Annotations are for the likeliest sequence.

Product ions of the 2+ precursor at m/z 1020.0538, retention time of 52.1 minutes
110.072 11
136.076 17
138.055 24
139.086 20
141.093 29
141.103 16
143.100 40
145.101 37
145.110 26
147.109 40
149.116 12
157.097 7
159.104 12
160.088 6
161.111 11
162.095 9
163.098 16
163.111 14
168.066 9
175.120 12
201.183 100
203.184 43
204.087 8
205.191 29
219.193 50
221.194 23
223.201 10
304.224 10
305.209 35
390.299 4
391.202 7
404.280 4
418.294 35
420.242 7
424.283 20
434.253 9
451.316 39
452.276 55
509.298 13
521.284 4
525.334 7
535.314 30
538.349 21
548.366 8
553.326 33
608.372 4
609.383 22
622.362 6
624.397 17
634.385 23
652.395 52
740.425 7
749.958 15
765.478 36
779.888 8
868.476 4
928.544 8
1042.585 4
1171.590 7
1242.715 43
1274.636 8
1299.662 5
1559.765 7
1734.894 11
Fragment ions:
451.316 → y1 +K(itraq8)
538.349 → y2 +S
609.383 → y3 +A
740.425 → y4 +M
868.476 → y5 +Q
1274.636 → y8 +YNE
452.276 → b1 +(itraq8)-F
553.326 → b2 +T
652.395 → b3 +V
765.478 → b4 +I
928.544 → b5 +Y
1042.585 → b6 +N
535.314 → b2-H2O
634.385 → b3-H2O
424.283 → a1
525.334 → a2
624.397 → a3
136.076 → imm Y
305.209 → tag ion
Sequences that fit:
  (itraq8)-FTVIYNEQMASK(itraq8) - 99%
Modified residues: an iTRAQ 8-plex tag on the N-terminus and an iTRAQ 8-plex tag on K12 | Calculated mass: 2038.1019 Da | Intensity explained: 35% | Bond coverage: 11 of 11 | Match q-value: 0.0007 | Organism: Homo sapiens | Precursor neutral mass: 2038.093 Da | Residues whose order the peaks leave open: none

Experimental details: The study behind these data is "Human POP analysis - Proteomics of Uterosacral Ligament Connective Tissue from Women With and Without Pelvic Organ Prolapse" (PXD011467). Sample organism: Homo sapiens. Experimental condition: material: uterosacral ligament connective tissue. Digest: trypsin. The mass spectrometer used for acquisition was Q Exactive.